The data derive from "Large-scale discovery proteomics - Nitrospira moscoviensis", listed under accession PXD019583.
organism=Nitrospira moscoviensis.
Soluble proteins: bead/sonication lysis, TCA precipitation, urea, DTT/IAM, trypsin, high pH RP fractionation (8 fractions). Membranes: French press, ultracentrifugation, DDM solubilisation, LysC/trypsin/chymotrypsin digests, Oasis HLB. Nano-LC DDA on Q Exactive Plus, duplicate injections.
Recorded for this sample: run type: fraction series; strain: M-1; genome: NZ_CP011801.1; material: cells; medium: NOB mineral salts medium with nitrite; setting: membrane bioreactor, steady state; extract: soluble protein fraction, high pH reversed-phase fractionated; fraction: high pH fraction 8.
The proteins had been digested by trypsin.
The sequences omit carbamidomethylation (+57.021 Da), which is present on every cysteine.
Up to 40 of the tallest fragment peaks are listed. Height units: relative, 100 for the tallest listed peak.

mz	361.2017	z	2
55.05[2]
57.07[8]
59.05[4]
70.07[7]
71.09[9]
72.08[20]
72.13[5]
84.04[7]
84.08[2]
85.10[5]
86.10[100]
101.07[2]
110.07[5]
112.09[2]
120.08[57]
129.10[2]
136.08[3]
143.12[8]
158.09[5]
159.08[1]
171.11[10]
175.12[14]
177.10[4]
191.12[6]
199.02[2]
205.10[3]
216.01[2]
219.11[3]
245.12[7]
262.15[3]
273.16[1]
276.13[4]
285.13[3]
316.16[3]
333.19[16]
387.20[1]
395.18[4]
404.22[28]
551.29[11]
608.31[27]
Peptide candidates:
- LGFAASR | 99%
Modifications: none; Elemental formula: C32H52N10O9; Monoisotopic mass: 720.3919 Da; Precursor mass error: -4.2 ppm; Matched intensity: 77%; Cleavages seen: 6 of 6; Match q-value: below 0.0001; Protein: Small ribosomal subunit protein uS4 (rpsD, A0A0K2G9P3); Protein positions: 107-113; Protein's organism: Nitrospira moscoviensis; Residues whose order the peaks leave open: none
Identified fragments:
L/I immonium	86.10
R-NH3 immonium	112.09
F immonium	120.08
a2+	143.12
y1-NH3+	158.09
int. AS	159.08
b2+	171.11
y1+	175.12
int. GF-CO	177.10
int. FA-CO	191.12
int. GF	205.10
int. FA	219.11
y2-NH3+	245.12
y2+	262.15
int. GFA	276.13
y3-NH3+	316.16
y3+	333.19
y4-NH3+	387.20
y4+	404.22
y5+	551.29
y6+	608.31